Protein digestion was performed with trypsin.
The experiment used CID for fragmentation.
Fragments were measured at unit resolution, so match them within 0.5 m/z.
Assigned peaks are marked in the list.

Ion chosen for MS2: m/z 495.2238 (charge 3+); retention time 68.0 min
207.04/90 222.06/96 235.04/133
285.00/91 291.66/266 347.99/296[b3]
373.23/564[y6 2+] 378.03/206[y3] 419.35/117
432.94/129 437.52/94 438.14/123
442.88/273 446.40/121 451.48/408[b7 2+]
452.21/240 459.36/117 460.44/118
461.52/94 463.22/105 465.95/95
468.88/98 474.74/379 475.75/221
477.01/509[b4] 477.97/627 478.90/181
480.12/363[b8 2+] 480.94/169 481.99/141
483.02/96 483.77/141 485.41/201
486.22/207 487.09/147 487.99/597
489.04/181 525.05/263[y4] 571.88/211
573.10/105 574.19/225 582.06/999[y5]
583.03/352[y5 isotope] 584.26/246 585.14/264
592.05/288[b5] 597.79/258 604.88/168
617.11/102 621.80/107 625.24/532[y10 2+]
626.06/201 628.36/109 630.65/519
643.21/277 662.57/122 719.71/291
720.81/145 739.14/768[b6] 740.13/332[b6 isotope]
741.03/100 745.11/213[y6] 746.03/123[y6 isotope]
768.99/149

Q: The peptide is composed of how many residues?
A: Residues: 12.

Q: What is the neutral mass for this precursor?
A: First m/z − 1.00728, then × 3: 1482.650 Da.

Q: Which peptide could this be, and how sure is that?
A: AYLEDFYGFCQK, probability 0.99

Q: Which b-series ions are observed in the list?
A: b3, b4, b5, b6, b7 and b8.

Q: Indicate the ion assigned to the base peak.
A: The peak at m/z 582.06 is assigned to y5, which represents the last 5 residues (GFCQK), charge 1+.